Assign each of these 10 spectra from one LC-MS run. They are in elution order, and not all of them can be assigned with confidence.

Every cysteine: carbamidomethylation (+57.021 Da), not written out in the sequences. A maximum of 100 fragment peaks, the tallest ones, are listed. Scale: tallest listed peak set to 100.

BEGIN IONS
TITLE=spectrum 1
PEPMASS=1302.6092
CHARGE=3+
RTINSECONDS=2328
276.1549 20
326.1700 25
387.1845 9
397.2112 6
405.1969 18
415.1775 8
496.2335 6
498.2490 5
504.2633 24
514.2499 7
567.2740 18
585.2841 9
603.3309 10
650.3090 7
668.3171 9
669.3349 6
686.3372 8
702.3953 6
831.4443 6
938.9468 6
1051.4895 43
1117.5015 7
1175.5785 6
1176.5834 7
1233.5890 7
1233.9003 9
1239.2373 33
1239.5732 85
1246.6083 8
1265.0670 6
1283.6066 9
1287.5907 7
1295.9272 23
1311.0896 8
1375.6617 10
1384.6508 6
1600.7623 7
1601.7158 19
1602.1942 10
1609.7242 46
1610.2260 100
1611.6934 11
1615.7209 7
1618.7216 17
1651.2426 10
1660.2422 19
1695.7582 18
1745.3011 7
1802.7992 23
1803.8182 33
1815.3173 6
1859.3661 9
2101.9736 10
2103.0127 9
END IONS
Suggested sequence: STPEVATPEQKDTSTTEPEEKNEEATNEEVVVEEK isolated at M+2
P(correct): 99%
Molecular formula: C161H259N41O71
Explained intensity: 83%
Precursor neutral mass: 3904.806 Da (M+2 peak)
Assignments: 1610.2260: y28^2+i, 1239.5732: y33^3+i, 1609.7242: y28^2, 1051.4895: y18^2, 1239.2373: y33^3, 326.1700: internal PEV, 504.2633: y4, 1802.7992: b17, 1295.9272: prec-H2O^3, 276.1549: y2, 1601.7158: b29^2, 1660.2422: y29^2, 405.1969: y3, 1695.7582: y30^2, 567.2740: b6-H2O, 1618.7216: y14, 1651.2426: b30^2, 603.3309: y5, 1375.6617: y12, 2101.9736: y18, 1283.6066: b12, 668.3171: b7-H2O, 585.2841: b6, 387.1845: y3-H2O, 686.3372: b7, 1311.0896: y23^2, 1246.6083: y11, 415.1775: b4, 514.2499: b5, 1600.7623: y14-H2O, 1176.5834: y10+i, 1745.3011: y31^2, 1265.0670: b23^2, 496.2335: b5-H2O, 702.3953: y6, 1384.6508: b13, 831.4443: y7, 1175.5785: y10, 498.2490: internal PEVAT

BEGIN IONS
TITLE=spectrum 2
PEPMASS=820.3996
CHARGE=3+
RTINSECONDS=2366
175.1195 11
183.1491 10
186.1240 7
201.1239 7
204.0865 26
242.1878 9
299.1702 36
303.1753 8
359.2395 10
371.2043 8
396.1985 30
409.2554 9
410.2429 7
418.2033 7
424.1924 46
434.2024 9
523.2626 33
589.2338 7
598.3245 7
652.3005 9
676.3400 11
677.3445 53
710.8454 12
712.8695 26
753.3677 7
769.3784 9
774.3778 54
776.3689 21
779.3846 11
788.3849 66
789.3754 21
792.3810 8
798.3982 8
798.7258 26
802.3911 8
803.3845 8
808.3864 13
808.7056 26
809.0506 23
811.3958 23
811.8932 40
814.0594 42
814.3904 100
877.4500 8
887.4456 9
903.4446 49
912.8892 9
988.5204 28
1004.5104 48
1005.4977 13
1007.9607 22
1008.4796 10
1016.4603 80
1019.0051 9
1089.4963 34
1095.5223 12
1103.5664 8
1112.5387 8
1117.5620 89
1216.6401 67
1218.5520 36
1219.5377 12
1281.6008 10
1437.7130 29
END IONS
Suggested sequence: QGLKPGACQTAKEWEQVEERN isolated at M+1
P(correct): 90%
Molecular formula: C103H164N32O36S
Explained intensity: 31%
Precursor neutral mass: 2458.177 Da (M+1 peak)
Assignments: 814.3904: prec-NH3^3, 1016.4603: y17^2, 774.3778: y6, 814.0594: prec-H2O^3, 1218.5520: y9, 299.1702: b3, 1089.4963: y8, 1007.9607: y17-NH3^2, 1095.5223: b11-NH3, 676.3400: b13-H2O^2, 769.3784: b14-H2O^2, 409.2554: b4-H2O, 1112.5387: b11, 418.2033: y3, 410.2429: b4-NH3

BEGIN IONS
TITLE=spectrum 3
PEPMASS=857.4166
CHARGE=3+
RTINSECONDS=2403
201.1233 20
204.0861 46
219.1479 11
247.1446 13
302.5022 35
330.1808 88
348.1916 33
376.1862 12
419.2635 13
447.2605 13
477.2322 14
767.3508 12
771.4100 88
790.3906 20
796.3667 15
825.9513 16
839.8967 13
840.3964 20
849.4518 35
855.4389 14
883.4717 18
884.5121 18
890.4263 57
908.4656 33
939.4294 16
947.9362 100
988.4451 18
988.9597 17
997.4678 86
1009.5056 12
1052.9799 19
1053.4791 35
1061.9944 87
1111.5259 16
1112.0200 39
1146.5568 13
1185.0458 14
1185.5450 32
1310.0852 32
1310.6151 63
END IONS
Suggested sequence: VTFVEVDTSNETTHTHPQGGSIGR isolated at M+1
P(correct): 99%
Molecular formula: C108H169N33O40
Explained intensity: 74%
Precursor neutral mass: 2569.228 Da (M+1 peak)
Assignments: 947.9362: y18^2, 771.4100: y8, 330.1808: b3-H2O, 1061.9944: y20^2, 997.4678: y19^2, 890.4263: y17^2, 1112.0200: y21^2+i, 1053.4791: y20-NH3^2, 908.4656: y9, 348.1916: b3, 1185.5450: y22^2+i, 840.3964: y16^2+i, 201.1233: b2, 790.3906: b7, 1052.9799: y20-H2O^2, 988.9597: y19-NH3^2, 939.4294: b17-H2O^2, 1111.5259: y21^2, 1185.0458: y22^2, 477.2322: internal TFVE, 839.8967: y16^2, 1146.5568: y11, 419.2635: a4, 247.1446: internal FV, 447.2605: b4, 1009.5056: y10, 376.1862: internal FVE, 219.1479: internal FV-CO

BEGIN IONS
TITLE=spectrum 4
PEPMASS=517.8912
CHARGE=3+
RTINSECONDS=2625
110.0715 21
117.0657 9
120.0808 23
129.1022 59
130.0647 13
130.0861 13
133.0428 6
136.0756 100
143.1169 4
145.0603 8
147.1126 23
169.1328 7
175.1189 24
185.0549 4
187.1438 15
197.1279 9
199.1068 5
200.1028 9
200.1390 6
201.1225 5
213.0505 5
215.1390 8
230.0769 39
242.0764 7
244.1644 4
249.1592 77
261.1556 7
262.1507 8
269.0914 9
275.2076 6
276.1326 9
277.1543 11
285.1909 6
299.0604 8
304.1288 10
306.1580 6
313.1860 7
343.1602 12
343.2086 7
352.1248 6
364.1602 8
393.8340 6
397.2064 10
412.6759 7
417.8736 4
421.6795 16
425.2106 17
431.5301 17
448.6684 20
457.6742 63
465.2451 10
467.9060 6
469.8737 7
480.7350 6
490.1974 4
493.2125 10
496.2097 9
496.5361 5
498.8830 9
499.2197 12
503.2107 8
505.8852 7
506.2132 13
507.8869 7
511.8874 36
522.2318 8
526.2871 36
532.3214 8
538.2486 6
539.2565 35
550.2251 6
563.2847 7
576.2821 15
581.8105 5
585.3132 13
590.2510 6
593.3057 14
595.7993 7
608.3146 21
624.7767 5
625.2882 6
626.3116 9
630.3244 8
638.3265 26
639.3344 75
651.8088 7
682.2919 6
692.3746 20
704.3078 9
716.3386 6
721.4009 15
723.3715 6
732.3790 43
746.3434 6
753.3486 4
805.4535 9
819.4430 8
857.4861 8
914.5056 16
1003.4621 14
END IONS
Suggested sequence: GSDLTVTSDVNYSR with a calcium ion in place of two protons (+37.947 Da); the site is not settled
P(correct): 75%
Precursor neutral mass: 1550.652 Da
Assignments: 136.0756: imm. Y, 511.8874: prec-H2O^3, 539.2565: y4, 638.3265: y5, 175.1189: y1, 425.2106: y3, 431.5301: y11^3, 499.2197: y13^3+i, 498.8830: y13^3, 117.0657: a2, 704.3078: y12^2, 145.0603: b2, 522.2318: y4-NH3, 262.1507: y2, 242.0764: b3-H2O, 469.8737: y12^3, 590.2510: y10^2, 490.1974: y8^2

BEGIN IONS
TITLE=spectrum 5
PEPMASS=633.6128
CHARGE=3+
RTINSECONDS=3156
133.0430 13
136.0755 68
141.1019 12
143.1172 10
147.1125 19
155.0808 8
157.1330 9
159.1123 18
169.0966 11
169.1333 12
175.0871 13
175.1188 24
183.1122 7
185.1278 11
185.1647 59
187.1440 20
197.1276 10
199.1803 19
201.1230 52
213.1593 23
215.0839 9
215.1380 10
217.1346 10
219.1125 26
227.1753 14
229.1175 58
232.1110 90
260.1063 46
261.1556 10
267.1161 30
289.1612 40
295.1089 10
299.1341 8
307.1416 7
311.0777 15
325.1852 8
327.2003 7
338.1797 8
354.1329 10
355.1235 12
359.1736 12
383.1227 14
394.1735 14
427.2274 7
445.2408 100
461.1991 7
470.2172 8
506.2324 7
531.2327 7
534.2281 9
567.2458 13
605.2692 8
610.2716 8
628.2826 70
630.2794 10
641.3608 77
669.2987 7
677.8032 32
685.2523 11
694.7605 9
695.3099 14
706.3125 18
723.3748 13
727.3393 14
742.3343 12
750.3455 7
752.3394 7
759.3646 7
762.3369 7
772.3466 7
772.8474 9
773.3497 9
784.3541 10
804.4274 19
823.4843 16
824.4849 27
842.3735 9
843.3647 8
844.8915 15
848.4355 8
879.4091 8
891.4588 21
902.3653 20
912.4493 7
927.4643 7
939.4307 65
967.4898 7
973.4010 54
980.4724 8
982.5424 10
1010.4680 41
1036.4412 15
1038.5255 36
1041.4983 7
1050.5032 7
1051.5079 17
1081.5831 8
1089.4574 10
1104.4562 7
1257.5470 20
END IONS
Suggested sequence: CVVEGPPACW[+15.9949]VPHSCK
P(correct): 75%
Precursor neutral mass: 1897.817 Da
Assignments: 232.1110: a2, 628.2826: y5, 260.1063: b2, 677.8032: y11^2, 1257.5470: y10, 147.1125: y1, 706.3125: y12^2, 394.1735: y3, 133.0430: a1, 359.1736: b3, 1089.4574: y8, 610.2716: y5-H2O, 307.1416: y2, 531.2327: y4

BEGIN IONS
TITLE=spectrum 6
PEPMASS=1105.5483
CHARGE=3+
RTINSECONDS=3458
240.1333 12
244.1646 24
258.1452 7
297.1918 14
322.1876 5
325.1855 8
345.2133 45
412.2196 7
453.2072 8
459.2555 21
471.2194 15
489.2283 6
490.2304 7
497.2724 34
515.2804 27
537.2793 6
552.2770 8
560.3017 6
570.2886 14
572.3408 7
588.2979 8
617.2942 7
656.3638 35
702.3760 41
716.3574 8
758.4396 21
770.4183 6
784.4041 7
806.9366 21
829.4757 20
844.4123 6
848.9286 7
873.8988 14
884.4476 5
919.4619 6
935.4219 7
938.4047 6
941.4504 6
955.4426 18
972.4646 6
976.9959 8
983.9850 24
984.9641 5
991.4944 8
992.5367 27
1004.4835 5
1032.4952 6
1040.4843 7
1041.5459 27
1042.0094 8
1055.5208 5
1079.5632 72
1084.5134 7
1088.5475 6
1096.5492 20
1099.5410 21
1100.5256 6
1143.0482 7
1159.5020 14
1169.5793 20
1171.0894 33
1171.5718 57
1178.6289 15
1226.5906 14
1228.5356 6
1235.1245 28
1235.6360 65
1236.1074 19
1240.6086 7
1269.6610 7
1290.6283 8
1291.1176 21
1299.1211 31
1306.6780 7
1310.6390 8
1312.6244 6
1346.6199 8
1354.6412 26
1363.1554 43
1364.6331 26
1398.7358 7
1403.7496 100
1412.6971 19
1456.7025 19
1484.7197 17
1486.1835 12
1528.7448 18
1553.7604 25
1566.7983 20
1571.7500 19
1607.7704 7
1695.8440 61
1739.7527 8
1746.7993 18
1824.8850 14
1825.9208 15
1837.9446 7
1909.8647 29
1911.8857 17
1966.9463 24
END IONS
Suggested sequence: VASSGSVQQQGSSEREEYPAGVSYASVLNPTK isolated at M+2
P(correct): 99%
Molecular formula: C140H222N40O53
Explained intensity: 50%
Precursor neutral mass: 3313.623 Da (M+2 peak)
Assignments: 1403.7496: y14, 1079.5632: y10, 1695.8440: y16, 345.2133: y3, 1363.1554: y25^2, 702.3760: y14^2, 1171.0894: y22^2, 1299.1211: y24^2, 1909.8647: b18, 992.5367: y9, 1354.6412: y25-NH3^2, 459.2555: y4, 758.4396: y7, 1566.7983: y15, 829.4757: y8, 1412.6971: y26^2, 1571.7500: y30^2, 1746.7993: b17, 955.4426: b18^2, 1484.7197: b29^2, 1178.6289: y11, 471.2194: b6-H2O, 1226.5906: y23-NH3^2, 1824.8850: y17, 873.8988: b17^2, 570.2886: b7-H2O, 240.1333: b3-H2O, 325.1855: internal LNP, 1290.6283: y24-NH3^2, 588.2979: b7, 716.3574: b8, 1306.6780: y13, 572.3408: y5, 258.1452: b3, 412.2196: internal PAGVS, 972.4646: b10, 560.3017: a7, 844.4123: b9, 489.2283: b6, 1055.5208: y19^2

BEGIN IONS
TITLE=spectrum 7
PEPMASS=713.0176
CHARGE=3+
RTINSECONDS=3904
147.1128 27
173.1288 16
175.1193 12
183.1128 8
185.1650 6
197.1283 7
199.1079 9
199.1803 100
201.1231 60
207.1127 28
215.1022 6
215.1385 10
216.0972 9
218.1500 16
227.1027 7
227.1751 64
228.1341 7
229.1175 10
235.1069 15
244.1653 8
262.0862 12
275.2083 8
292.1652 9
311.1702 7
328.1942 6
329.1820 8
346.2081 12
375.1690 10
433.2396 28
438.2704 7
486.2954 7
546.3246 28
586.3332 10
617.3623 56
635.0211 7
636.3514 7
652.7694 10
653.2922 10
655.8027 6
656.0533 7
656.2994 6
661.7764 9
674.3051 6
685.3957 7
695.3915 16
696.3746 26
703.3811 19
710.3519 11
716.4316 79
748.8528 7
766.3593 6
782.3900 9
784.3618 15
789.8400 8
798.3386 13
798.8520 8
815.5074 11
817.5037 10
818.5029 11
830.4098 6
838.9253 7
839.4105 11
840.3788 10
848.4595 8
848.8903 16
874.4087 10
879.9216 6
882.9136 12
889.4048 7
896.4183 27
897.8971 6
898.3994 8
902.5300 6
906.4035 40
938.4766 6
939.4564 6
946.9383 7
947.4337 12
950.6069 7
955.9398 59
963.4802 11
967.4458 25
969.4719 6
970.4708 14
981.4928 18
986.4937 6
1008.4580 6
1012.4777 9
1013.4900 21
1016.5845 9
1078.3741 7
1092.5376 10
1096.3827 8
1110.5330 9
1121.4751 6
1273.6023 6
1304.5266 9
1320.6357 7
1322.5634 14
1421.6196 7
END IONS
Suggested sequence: LLVDEANNDDNSVVALSQAK, carrying a sodium ion in place of a proton (+21.982 Da) at an undetermined site
P(correct): 90%
Precursor neutral mass: 2136.031 Da
Assignments: 199.1803: a2, 716.4316: y7, 227.1751: b2, 201.1231: y2-NH3, 955.9398: y18^2, 617.3623: y6, 906.4035: y17^2, 433.2396: y4, 546.3246: y5, 147.1128: y1, 218.1500: y2, 848.8903: y16^2, 784.3618: y15^2, 346.2081: y3, 947.4337: y18-NH3^2, 815.5074: y8, 840.3788: y16-NH3^2, 1012.4777: y19^2, 1016.5845: y10, 1304.5266: b12-H2O, 216.0972: internal SQ, 898.3994: y17-NH3^2+i, 329.1820: y3-NH3, 946.9383: y18-H2O^2, 1421.6196: b13, 748.8528: y14^2, 215.1022: internal VD, 1121.4751: b10, 897.8971: y17-NH3^2, 902.5300: y9

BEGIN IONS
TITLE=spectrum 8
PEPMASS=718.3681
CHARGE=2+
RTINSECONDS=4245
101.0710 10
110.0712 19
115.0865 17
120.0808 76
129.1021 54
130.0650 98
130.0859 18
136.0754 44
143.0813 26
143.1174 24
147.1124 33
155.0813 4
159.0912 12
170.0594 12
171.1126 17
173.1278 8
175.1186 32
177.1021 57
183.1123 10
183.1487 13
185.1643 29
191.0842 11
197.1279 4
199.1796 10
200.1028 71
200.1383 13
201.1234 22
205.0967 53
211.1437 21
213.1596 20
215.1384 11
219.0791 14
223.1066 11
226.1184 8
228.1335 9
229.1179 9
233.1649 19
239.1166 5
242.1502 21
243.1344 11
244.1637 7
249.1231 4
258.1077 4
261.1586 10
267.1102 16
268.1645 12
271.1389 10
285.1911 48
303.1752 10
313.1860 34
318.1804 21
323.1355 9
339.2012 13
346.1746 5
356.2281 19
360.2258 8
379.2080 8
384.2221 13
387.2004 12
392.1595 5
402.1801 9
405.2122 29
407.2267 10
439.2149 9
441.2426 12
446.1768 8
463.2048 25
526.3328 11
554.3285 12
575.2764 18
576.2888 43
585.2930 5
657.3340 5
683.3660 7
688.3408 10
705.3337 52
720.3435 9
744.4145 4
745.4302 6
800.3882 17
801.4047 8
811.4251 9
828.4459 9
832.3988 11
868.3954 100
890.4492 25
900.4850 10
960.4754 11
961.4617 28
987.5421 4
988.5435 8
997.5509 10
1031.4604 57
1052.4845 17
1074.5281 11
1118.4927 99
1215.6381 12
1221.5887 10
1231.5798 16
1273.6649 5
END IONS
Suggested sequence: AAGLAGIEQW[+31.9898]PYK
P(correct): 85%
Molecular formula: C66H98N16O20
Explained intensity: 24%
Precursor neutral mass: 1434.722 Da
Assignments: 200.1028: b3, 129.1021: y1-H2O, 285.1911: a4, 136.0754: imm. Y, 313.1860: b4, 147.1124: y1, 143.0813: b2, 356.2281: a5, 130.0859: y1-NH3, 115.0865: a2, 1052.4845: y8, 384.2221: b5, 159.0912: imm. W, 441.2426: b6, 554.3285: b7, 526.3328: a7, 101.0710: imm. Q, 407.2267: y3, 811.4251: b9, 683.3660: b8

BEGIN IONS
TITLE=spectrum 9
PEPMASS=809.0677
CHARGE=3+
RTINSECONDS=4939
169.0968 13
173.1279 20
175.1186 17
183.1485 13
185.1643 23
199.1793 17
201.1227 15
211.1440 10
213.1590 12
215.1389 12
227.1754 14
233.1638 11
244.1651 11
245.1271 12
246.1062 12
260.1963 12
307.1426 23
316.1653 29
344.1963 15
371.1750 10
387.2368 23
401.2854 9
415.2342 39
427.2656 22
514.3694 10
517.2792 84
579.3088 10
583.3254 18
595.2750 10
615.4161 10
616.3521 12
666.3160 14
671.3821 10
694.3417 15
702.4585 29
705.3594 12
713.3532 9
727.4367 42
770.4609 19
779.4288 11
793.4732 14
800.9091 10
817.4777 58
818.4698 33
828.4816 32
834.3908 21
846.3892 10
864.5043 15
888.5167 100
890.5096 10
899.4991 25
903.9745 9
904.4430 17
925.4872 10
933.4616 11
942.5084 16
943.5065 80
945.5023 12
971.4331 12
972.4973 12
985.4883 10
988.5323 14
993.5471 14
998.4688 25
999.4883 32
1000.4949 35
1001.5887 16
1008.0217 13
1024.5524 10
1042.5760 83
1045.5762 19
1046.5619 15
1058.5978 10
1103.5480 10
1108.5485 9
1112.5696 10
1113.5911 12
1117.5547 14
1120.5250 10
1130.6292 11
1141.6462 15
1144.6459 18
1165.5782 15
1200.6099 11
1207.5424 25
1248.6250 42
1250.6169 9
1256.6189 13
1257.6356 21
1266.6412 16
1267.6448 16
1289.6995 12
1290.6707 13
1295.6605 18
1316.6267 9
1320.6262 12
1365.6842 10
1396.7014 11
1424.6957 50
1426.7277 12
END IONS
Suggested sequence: YRPLCDVSSEIMDQLVPICK isolated at M+2
P(correct): 55%
Precursor neutral mass: 2424.181 Da (M+2 peak)
Assignments: 517.2792: y4, 1207.5424: b10, 307.1426: y2, 904.4430: b7, 616.3521: y5, 1320.6262: b11, 800.9091: y14-H2O^2, 1103.5480: y9, 595.2750: b10-H2O^2

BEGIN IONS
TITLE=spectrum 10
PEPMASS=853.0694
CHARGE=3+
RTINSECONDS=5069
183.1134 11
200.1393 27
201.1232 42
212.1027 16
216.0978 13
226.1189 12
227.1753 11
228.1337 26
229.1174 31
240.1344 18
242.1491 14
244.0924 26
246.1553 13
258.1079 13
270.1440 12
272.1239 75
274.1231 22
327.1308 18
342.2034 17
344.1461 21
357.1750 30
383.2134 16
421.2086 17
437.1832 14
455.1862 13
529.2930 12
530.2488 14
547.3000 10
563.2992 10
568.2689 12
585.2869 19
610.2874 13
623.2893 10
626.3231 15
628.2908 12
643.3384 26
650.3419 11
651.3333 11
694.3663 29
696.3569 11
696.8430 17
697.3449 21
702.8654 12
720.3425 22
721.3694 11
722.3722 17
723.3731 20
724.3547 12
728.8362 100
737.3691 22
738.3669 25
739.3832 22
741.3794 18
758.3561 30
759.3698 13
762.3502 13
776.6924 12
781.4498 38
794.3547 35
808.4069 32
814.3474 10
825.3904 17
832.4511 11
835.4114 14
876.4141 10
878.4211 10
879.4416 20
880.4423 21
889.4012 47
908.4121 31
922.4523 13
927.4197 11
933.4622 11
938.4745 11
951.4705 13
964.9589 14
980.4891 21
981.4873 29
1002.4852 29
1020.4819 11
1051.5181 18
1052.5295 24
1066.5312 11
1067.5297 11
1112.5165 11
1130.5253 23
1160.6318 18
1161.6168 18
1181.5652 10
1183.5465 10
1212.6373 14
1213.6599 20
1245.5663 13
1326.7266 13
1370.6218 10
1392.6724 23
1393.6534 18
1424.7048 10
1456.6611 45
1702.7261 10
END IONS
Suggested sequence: GVDLDQLLDMPNDQLMDLM[+15.9949]HAR isolated at M+1
P(correct): 99%
Molecular formula: C106H174N30O37S3
Explained intensity: 40%
Precursor neutral mass: 2556.186 Da (M+1 peak)
Assignments: 728.8362: y12^2, 272.1239: b3, 889.4012: y7, 1456.6611: y12, 794.3547: y13^2, 908.4121: y15^2, 357.1750: internal LDQ, 758.3561: y6, 1002.4852: y8, 643.3384: y5, 1392.6724: y12-CH4SO, 344.1461: internal DLD, 723.3731: b7-H2O, 327.1308: internal PND, 741.3794: b7, 342.2034: internal LLD, 383.2134: y3, 964.9589: y16^2, 530.2488: y4, 951.4705: b9-H2O, 610.2874: b6-H2O, 455.1862: internal PNDQ, 246.1553: y2, 1245.5663: y10, 628.2908: b6, 724.3547: b7-NH3, 568.2689: internal PNDQL, 1112.5165: y9-H2O, 1020.4819: y17-NH3^2, 623.2893: y10^2, 876.4141: y15-CH4SO^2, 1181.5652: y10-CH4SO, 1702.7261: y14

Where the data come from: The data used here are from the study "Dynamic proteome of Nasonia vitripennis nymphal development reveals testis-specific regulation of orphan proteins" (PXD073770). Taxon: Nasonia vitripennis. The protease here was trypsin. Instrument | Q Exactive HF.